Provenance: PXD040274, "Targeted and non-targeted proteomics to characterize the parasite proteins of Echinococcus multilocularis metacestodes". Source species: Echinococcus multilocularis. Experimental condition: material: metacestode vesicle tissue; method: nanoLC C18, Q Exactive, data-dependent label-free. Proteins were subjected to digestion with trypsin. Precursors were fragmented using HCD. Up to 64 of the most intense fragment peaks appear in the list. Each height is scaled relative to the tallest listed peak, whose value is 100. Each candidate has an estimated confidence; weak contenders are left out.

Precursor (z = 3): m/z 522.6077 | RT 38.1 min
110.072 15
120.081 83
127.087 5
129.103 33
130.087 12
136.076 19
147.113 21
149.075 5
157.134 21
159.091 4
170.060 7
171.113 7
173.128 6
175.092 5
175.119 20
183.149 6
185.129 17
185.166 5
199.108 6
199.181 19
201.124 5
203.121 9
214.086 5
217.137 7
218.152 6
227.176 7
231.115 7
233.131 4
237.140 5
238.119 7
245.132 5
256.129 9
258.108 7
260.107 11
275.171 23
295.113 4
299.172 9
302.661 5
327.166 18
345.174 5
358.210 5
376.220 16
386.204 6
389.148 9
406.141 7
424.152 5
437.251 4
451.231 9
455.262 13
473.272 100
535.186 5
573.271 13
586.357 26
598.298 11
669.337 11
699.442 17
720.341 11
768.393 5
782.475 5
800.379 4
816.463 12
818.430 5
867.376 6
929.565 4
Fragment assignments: 147.113 -> y_1 | 218.152 -> y_2 | 275.171 -> y_3 | 376.220 -> y_4 | 473.272 -> y_5 | 237.140 -> y_5^2 | 586.357 -> y_6 | 699.442 -> y_7 | 185.129 -> b_2 | 573.271 -> b_5 | 720.341 -> b_6 | 867.376 -> b_7 | 129.103 -> y_1-H2O | 130.087 -> y_1-NH3 | 201.124 -> y_2-NH3 | 358.210 -> y_4-H2O | 455.262 -> y_5-H2O | 782.475 -> y_8-CH4SO | 157.134 -> a_2 | 171.113 -> internal PT-CO | 199.108 -> internal PT | 199.181 -> internal IL-CO | 227.176 -> internal IL | 238.119 -> internal PTG-H2O | 256.129 -> internal PTG | 258.108 -> internal QE | 260.107 -> internal MQ | 295.113 -> internal FM(+15.99) | 327.166 -> internal PTGA | 389.148 -> internal MQE | 406.141 -> internal EFM(+15.99)-H2O | 424.152 -> internal EFM(+15.99) | 120.081 -> immonium F
Interpretation: LAMQEFM(+15.99)ILPTGAK
P(correct): 98%
Runners-up: -
PTMs: oxidation on M7 | Molecular formula: C70H116N16O20S2 | Monoisotopic mass: 1564.7993 Da | Matched intensity: 71% | Backbone bonds with an ion: 10 of 13 | Taxon: Echinococcus multilocularis | Neutral mass: 1564.801 Da